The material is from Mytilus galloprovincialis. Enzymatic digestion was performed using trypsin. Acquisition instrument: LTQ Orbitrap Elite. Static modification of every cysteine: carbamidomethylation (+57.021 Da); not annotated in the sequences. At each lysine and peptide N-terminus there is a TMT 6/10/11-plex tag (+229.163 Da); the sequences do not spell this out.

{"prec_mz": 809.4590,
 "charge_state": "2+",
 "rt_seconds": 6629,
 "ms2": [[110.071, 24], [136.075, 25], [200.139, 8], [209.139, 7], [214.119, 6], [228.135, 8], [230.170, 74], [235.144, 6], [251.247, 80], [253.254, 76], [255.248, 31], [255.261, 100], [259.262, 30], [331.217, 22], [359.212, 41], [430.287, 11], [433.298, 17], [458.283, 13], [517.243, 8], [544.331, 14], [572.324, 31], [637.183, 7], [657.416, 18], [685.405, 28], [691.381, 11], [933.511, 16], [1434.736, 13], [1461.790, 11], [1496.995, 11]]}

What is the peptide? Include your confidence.
EVNILEEEGK, very strong

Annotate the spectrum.
433.298 (y2), 691.381 (y4), 933.511 (y6), 359.212 (b1), 458.283 (b2), 572.324 (b3), 685.405 (b4), 331.217 (a1), 430.287 (a2), 544.331 (a3), 657.416 (a4), 230.170 (intact tag)